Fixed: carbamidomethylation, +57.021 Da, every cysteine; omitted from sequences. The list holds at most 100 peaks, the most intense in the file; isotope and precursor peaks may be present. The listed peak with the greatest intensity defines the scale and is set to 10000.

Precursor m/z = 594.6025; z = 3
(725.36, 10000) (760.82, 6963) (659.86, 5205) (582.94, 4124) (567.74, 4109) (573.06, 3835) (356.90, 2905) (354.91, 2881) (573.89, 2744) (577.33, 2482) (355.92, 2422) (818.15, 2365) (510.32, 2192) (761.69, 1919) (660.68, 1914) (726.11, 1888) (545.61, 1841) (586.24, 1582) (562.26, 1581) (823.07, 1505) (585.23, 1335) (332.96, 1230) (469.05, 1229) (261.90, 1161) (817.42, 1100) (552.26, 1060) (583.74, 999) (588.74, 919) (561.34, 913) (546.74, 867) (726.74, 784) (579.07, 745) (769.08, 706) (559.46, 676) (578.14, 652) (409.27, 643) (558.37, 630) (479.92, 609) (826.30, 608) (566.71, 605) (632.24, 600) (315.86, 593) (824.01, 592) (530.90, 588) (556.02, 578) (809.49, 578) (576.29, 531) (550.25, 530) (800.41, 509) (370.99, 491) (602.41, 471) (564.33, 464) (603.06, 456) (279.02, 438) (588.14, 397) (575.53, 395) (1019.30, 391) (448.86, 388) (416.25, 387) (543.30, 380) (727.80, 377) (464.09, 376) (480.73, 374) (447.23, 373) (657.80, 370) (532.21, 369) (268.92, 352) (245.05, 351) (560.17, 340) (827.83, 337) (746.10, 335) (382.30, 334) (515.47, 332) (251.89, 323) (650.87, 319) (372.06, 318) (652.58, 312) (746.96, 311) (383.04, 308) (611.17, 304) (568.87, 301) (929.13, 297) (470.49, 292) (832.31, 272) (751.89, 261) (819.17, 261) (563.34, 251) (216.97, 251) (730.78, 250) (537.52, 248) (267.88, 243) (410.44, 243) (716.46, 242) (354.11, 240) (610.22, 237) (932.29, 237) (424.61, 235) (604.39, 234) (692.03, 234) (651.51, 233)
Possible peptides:
* M[Oxidation]NAMNNASDNASELKR [99%]
Calculated mass: 1780.7832 Da
Share of listed intensity explained: 33%
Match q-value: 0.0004
Neutral mass: 1780.786 Da
Stretches of unproven order: N5-A7, S8-D9, N10-A11, S12-E13, L14-R16
Fragment annotation: 416.25 -> y3 | 632.24 -> y5 | 817.42 -> y7 | 510.32 -> y9++ | 659.86 -> y12++ | 725.36 -> y13++ | 760.82 -> y14++ | 818.15 -> y15++ | 261.90 -> b2 | 332.96 -> b3 | 464.09 -> b4 | 545.61 -> y10++ or y15+++ | 588.74 -> parent-H2O+++

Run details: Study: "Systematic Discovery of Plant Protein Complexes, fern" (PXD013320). In terms of species, the sample is from Ceratopteris richardii. Experimental condition: run type: fraction series; material: frond extract; extract: native extract, size exclusion chromatography. The peptides come from proteins digested with trypsin. Mass spectrometer: Orbitrap Fusion. Fragment tolerance: 0.5 m/z.